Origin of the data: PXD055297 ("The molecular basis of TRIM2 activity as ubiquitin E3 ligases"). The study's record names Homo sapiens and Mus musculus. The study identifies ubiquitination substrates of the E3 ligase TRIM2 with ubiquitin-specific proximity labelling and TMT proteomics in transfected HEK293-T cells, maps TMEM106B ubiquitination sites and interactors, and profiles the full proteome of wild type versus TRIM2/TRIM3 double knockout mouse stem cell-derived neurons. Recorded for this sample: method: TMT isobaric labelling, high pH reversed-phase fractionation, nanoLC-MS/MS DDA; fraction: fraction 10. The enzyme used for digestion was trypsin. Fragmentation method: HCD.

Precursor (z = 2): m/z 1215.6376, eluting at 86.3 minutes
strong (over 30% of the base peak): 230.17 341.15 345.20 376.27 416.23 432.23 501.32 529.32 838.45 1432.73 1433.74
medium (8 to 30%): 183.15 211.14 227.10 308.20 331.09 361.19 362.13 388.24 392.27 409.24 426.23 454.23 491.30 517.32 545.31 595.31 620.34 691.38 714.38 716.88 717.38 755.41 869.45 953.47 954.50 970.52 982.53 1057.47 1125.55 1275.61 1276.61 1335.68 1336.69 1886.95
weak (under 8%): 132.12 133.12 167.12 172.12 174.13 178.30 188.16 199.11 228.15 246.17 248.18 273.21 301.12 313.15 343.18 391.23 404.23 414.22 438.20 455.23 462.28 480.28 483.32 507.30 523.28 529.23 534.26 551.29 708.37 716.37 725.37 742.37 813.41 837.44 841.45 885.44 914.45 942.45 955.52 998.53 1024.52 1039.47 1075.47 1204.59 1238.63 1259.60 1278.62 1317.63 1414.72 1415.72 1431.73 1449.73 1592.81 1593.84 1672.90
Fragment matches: no assignments
Candidates, best first: no confident match
Measured neutral mass: 2429.261 Da